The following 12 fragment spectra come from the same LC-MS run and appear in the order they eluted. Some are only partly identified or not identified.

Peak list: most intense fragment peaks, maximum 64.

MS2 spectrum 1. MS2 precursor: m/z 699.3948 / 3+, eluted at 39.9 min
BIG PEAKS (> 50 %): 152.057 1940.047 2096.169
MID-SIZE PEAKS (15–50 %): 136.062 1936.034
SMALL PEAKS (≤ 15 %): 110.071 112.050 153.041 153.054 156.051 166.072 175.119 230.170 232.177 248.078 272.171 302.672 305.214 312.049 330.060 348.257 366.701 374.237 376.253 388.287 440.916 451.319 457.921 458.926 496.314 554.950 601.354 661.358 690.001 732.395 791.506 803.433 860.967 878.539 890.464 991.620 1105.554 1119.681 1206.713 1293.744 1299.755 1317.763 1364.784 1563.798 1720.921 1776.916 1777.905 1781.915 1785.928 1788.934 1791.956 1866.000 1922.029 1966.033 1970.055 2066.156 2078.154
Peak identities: 175.119 -> y1, 272.171 -> y2, 791.506 -> y4, 878.539 -> y5, 991.620 -> y6, 496.314 -> y6^2+, 1119.681 -> y7, 1206.713 -> y8, 1293.744 -> y9, 1364.784 -> y10, 1720.921 -> y16, 860.967 -> y16^2+, 376.253 -> b1, 661.358 -> b6, 732.395 -> b7, 803.433 -> b8, 890.464 -> b9, 1105.554 -> b11, 348.257 -> a1, 2096.169 -> precursor, 305.214 -> tag ion
Peptide call: (tmtpro)-AGGGGGAASSQLSSK(tmtpro)PR (0.90)
PTMs: a TMTpro tag on the N-terminus and a TMTpro tag on K15 | Precursor mass error: -0.3 ppm | Intensity explained: 34%

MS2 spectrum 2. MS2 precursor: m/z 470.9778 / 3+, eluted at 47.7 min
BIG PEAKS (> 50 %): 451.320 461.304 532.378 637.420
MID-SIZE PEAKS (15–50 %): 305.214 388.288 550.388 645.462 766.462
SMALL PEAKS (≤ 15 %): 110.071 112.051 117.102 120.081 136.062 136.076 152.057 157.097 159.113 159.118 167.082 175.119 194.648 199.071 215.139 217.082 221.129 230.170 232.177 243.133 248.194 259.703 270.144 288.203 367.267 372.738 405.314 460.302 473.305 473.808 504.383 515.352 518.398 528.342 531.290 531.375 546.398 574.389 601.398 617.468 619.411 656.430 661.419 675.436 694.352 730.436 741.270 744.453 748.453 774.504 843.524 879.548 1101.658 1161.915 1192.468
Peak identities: 451.320 -> y1, 550.388 -> y2, 637.420 -> y3, 766.462 -> y4, 879.548 -> y5, 656.430 -> y6^2+, 532.378 -> b2, 645.462 -> b3, 774.504 -> b4, 619.411 -> y3-18, 748.453 -> y4-18, 515.352 -> b2-17, 843.524 -> b5-18, 504.383 -> a2, 617.468 -> a3, 199.071 -> int. ES-18, 215.139 -> int. IE-28, 217.082 -> int. ES, 243.133 -> int. IE, 675.436 -> int. K(tmtpro)IE, 305.214 -> tag ion
Peptide call: VK(tmtpro)IESVK(tmtpro) (0.99)
PTMs: a TMTpro tag on K2 and a TMTpro tag on K7 | Precursor mass error: +0.9 ppm | Intensity explained: 57% | Species: Rattus norvegicus

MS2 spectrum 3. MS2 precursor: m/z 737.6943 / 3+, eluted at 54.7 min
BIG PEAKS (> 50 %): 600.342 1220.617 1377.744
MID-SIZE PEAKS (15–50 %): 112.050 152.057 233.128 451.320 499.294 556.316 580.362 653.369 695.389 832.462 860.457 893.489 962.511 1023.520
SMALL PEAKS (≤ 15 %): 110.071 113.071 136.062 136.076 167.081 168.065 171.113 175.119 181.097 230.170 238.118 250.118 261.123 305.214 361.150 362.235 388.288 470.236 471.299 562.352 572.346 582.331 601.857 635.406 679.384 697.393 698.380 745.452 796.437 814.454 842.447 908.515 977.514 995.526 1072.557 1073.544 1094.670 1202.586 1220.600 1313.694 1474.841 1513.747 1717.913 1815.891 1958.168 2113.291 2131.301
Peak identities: 451.320 -> y1, 580.362 -> y2, 695.389 -> y3, 796.437 -> y4, 893.489 -> y5, 362.235 -> b1, 499.294 -> b2, 600.342 -> b3, 697.393 -> b4, 860.457 -> b5, 1023.520 -> b6, 562.352 -> y2-18, 962.511 -> y6-98, 1513.747 -> y10-98, 582.331 -> b3-18, 679.384 -> b4-18, 842.447 -> b5-18, 1220.600 -> b8-98, 471.299 -> a2, 572.346 -> a3, 832.462 -> a5, 995.526 -> a6, 233.128 -> int. PY-28, 261.123 -> int. PY, 110.071 -> immonium H, 136.076 -> immonium Y, 305.214 -> tag ion
Peptide call: (tmtpro)-GHTPYYQS(ph)PTDEK(tmtpro) (0.99)
PTMs: a TMTpro tag on the N-terminus, phosphorylation on S8 and a TMTpro tag on K13 | Precursor mass error: +3.1 ppm | Intensity explained: 48% | Species: Rattus norvegicus

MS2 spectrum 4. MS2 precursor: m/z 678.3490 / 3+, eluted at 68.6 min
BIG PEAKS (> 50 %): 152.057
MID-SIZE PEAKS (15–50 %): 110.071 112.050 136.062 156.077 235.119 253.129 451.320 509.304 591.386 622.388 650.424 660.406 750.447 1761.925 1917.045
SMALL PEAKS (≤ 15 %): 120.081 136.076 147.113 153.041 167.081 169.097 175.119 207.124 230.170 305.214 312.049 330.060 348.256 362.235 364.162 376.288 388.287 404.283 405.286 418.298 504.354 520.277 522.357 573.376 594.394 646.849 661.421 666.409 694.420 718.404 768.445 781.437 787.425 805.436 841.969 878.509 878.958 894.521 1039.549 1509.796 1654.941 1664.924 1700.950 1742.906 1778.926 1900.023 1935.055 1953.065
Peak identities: 156.077 -> y1, 253.129 -> y2, 362.235 -> b1, 509.304 -> b2, 622.388 -> b3, 750.447 -> b4, 878.509 -> b5, 235.119 -> y2-18, 364.162 -> y3-18, 787.425 -> y11-98^2+, 841.969 -> b10-98^2+, 594.394 -> a3, 110.071 -> immonium H, 120.081 -> immonium F, 305.214 -> tag ion
Peptide call: (tmtpro)-GFLQQSSS(ph)K(tmtpro)EPH (0.40) / (tmtpro)-GFLQQSS(ph)SK(tmtpro)EPH (0.35) / (tmtpro)-GFLQQS(ph)SSK(tmtpro)EPH (0.25)
Species: Rattus norvegicus

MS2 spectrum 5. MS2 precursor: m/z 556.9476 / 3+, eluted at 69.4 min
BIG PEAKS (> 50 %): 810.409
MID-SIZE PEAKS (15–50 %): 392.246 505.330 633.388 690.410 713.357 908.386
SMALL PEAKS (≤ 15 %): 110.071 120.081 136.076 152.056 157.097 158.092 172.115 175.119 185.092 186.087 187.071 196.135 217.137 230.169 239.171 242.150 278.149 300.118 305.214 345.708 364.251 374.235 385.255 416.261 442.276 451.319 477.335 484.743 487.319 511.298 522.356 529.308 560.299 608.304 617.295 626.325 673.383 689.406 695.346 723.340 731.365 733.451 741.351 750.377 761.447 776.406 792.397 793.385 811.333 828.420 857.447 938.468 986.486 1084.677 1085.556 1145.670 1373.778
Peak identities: 175.119 -> y1, 385.255 -> y3, 442.276 -> y4, 811.333 -> y7, 908.386 -> y8, 392.246 -> b1, 505.330 -> b2, 633.388 -> b3, 690.410 -> b4, 761.447 -> b5, 158.092 -> y1-17, 511.298 -> y5-98, 626.325 -> y6-98, 713.357 -> y7-98, 810.409 -> y8-98, 938.468 -> y10-98, 487.319 -> b2-18, 673.383 -> b4-17, 364.251 -> a1, 477.335 -> a2, 733.451 -> a5, 157.097 -> int. PS-28, 185.092 -> int. PS, 186.087 -> int. QG, 242.150 -> int. IQ, 300.118 -> int. PSD, 305.214 -> tag ion
Peptide call: (tmtpro)-SIQGAPSDS(ph)GPLR (0.90) / (tmtpro)-SIQGAPS(ph)DSGPLR (0.10)
PTMs: a TMTpro tag on the N-terminus and phosphorylation on S9 | Precursor mass error: +0.3 ppm | Intensity explained: 76%

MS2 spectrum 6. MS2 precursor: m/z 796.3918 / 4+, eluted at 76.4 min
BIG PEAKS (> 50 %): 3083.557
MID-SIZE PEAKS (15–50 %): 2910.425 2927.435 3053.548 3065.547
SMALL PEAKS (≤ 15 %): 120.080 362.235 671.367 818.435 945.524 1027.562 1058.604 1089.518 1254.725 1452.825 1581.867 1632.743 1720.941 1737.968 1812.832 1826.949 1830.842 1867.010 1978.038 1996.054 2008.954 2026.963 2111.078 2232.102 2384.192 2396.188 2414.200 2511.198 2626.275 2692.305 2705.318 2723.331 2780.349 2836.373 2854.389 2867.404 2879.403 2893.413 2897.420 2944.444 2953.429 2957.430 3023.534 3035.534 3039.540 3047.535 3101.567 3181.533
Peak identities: 2692.305 -> y24, 362.235 -> b1, 2511.198 -> b20, 2910.425 -> b24, 3181.533 -> precursor
Peptide call: (tmtpro)-GQGWDY(ph)GIGGGWDHISVRANATRAPR as its M+1 isotope (0.25)

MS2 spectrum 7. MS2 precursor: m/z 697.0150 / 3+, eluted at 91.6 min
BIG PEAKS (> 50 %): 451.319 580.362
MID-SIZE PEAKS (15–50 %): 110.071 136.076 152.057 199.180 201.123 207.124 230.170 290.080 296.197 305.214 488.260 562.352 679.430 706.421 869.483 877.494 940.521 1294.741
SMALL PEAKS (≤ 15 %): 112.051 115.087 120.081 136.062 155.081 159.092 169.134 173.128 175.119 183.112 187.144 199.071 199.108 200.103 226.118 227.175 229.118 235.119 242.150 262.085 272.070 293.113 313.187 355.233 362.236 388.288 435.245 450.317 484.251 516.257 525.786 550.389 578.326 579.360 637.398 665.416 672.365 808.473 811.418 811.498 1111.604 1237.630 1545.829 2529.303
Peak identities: 451.319 -> y1, 580.362 -> y2, 679.430 -> y3, 808.473 -> y4, 201.123 -> b2, 562.352 -> y2-18, 183.112 -> b2-18, 296.197 -> b3-18, 811.418 -> b8-18, 173.128 -> a2, 136.076 -> immonium Y, 305.214 -> tag ion
Peptide call: VTLLDASEYEC(cam)EVEK(tmtpro) (0.90)
PTMs: carbamidomethylation on C11 and a TMTpro tag on K15 | Precursor mass error: -1.2 ppm | Intensity explained: 37% | Species: Rattus norvegicus

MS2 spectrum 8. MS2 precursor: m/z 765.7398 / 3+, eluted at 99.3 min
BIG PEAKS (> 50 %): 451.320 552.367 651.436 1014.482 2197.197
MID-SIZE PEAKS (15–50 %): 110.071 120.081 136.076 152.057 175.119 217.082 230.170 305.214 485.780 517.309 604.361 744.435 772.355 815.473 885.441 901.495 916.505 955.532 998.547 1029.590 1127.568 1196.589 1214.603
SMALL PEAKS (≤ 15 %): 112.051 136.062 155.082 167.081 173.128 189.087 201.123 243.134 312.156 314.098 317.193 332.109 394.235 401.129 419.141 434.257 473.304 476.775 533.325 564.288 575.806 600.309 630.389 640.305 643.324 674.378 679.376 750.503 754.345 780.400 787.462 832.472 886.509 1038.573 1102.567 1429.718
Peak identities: 451.320 -> y1, 552.367 -> y2, 651.436 -> y3, 750.503 -> y4, 772.355 -> b4, 885.441 -> b5, 1014.482 -> b6, 1127.568 -> b7, 1214.603 -> b8, 473.304 -> b2-98, 640.305 -> b3-18, 674.378 -> b4-98, 754.345 -> b4-18, 787.462 -> b5-98, 916.505 -> b6-98, 1029.590 -> b7-98, 1196.589 -> b8-18, 173.128 -> int. LS-28, 189.087 -> int. SE-28, 201.123 -> int. LS, 217.082 -> int. SE, 243.134 -> int. LE, 314.098 -> int. SED-18, 332.109 -> int. SED, 419.141 -> int. SEDS, 305.214 -> tag ion
Peptide call: (tmtpro)-S(ph)VSNLELSEDSVVTK(tmtpro) (0.95)
PTMs: a TMTpro tag on the N-terminus, phosphorylation on S1 and a TMTpro tag on K15 | Precursor mass error: +3.1 ppm | Intensity explained: 57%

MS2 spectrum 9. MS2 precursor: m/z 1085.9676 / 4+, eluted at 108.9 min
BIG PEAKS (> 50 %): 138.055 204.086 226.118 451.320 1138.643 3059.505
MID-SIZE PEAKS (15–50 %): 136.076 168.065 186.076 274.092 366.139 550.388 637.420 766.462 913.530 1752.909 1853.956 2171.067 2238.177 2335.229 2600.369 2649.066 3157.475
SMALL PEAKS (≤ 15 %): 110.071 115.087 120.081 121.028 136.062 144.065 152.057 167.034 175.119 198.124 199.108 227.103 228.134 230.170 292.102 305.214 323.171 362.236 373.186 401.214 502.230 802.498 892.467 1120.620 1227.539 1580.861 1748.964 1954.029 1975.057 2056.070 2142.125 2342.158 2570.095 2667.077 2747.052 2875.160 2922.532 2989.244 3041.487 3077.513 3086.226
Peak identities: 451.320 -> y1, 550.388 -> y2, 637.420 -> y3, 766.462 -> y4, 913.530 -> y5, 1138.643 -> y7, 362.236 -> b1, 228.134 -> int. GGI, 373.186 -> int. PQF, 502.230 -> int. PQFE, 120.081 -> immonium F, 305.214 -> tag ion
Peptide call: (tmtpro)-GPS(ph)SQEDESGGIEDS(ph)PDRGAC(cam)ST(ph)PELPQFESVK(tmtpro) (0.10) / (tmtpro)-GPSS(ph)QEDESGGIEDS(ph)PDRGAC(cam)ST(ph)PELPQFESVK(tmtpro) (0.05) / (tmtpro)-GPS(ph)S(ph)QEDESGGIEDS(ph)PDRGAC(cam)STPELPQFESVK(tmtpro) (0.05) / (tmtpro)-GPS(ph)SQEDES(ph)GGIEDS(ph)PDRGAC(cam)STPELPQFESVK(tmtpro) (0.05)

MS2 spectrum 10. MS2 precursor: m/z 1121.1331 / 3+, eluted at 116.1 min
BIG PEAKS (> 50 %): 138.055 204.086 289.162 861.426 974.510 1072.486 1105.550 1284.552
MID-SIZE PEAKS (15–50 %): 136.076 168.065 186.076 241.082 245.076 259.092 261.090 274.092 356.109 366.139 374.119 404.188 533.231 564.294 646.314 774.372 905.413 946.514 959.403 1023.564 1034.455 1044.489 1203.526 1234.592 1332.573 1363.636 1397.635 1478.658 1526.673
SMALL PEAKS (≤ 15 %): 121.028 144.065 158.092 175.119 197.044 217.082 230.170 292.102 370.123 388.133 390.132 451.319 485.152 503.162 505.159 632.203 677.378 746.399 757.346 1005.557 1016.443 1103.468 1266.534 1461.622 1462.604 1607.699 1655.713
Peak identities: 175.119 -> y1, 289.162 -> y3, 404.188 -> y4, 533.231 -> y5, 646.314 -> y6, 774.372 -> y7, 905.413 -> y8, 1034.455 -> y9, 1284.552 -> y11, 1397.635 -> y12, 1526.673 -> y13, 1655.713 -> y14, 564.294 -> b3, 677.378 -> b4, 959.403 -> b6, 1072.486 -> b7, 1203.526 -> b8, 1332.573 -> b9, 1461.622 -> b10, 158.092 -> y1-17, 757.346 -> y7-17, 1016.443 -> y9-18, 1103.468 -> y10-18, 1266.534 -> y11-18, 746.399 -> b5-98, 861.426 -> b6-98, 974.510 -> b7-98, 1105.550 -> b8-98, 1234.592 -> b9-98, 1363.636 -> b10-98, 1478.658 -> b11-98, 1607.699 -> b12-98, 1044.489 -> a7, 217.082 -> int. SE, 241.082 -> int. EE-18, 245.076 -> int. ED, 259.092 -> int. EE, 261.090 -> int. ME, 356.109 -> int. EED-18, 370.123 -> int. EEE-18, 374.119 -> int. EED, 388.133 -> int. EEE, 390.132 -> int. MEE, 503.162 -> int. EEDE, 505.159 -> int. MEED, 136.076 -> immonium Y
Peptide call: (tmtpro)-GSDLS(ph)DIMEEDEEELYSEMQLEDGGR as its M+1 isotope (0.99)
PTMs: a TMTpro tag on the N-terminus and phosphorylation on S5 | Intensity explained: 77% | Species: Rattus norvegicus

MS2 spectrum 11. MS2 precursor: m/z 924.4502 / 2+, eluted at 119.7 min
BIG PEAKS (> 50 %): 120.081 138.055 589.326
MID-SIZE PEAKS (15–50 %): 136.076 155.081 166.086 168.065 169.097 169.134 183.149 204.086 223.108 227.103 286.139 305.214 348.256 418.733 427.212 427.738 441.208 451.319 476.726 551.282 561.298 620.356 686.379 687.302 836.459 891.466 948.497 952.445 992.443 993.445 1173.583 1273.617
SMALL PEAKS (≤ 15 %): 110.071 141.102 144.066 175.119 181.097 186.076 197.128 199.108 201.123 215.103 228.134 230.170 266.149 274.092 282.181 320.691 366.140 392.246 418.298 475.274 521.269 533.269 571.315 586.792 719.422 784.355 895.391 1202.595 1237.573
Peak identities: 166.086 -> y1, 223.108 -> y2, 687.302 -> b4, 784.355 -> b5, 952.445 -> b7, 1237.573 -> b10, 589.326 -> b4-98, 686.379 -> b5-98, 266.149 -> int. PPA, 282.181 -> int. PAL, 286.139 -> int. LGD, 551.282 -> int. PPALGD, 120.081 -> immonium F, 305.214 -> tag ion
Peptide call: (tmtpro)-GGST(ph)PPALGDLFAGGF (0.70) / (tmtpro)-GGS(ph)TPPALGDLFAGGF (0.10)

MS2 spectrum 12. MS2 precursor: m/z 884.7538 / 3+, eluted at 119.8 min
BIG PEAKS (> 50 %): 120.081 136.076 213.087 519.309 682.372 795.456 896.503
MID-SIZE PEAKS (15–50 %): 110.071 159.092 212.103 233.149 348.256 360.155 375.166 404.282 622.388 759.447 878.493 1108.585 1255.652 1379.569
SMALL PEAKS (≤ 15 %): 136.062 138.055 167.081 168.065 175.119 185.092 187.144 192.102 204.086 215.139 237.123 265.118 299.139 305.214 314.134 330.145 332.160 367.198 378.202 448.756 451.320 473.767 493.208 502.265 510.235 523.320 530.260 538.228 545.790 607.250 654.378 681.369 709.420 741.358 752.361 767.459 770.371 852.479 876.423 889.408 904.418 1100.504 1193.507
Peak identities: 233.149 -> y2, 770.371 -> y6, 404.282 -> b1, 519.309 -> b2, 682.372 -> b3, 795.456 -> b4, 896.503 -> b5, 1108.585 -> b7, 1255.652 -> b8, 215.139 -> y2-18, 378.202 -> y3-18, 752.361 -> y6-18, 878.493 -> b5-18, 654.378 -> a3, 767.459 -> a4, 167.081 -> int. PS-18, 185.092 -> int. PS, 212.103 -> int. PN, 213.087 -> int. PD, 237.123 -> int. YT-28, 265.118 -> int. YT, 314.134 -> int. TPD, 332.160 -> int. FPS, 360.155 -> int. PDF, 375.166 -> int. YPN, 538.228 -> int. YPNY, 120.081 -> immonium F, 136.076 -> immonium Y, 305.214 -> tag ion
Peptide call: (tmtpro)-VDYLTPDFPSLS(ph)YPNYYTL (0.55) / (tmtpro)-VDYLTPDFPS(ph)LSYPNYYTL (0.35) / (tmtpro)-VDYLTPDFPSLSY(ph)PNYYTL (0.05)
Species: Rattus norvegicus

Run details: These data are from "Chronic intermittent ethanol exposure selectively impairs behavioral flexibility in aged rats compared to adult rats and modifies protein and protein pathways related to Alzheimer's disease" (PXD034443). The biological source of the sample is Rattus norvegicus. Sample details: material: hippocampus; time: young adult (8 weeks old at start); extract: phosphopeptide enrichment; tmt mix: ethanol gavage and water gavage rats; fraction: 10. The proteins were cleaved with trypsin. Recorded on Q Exactive HF.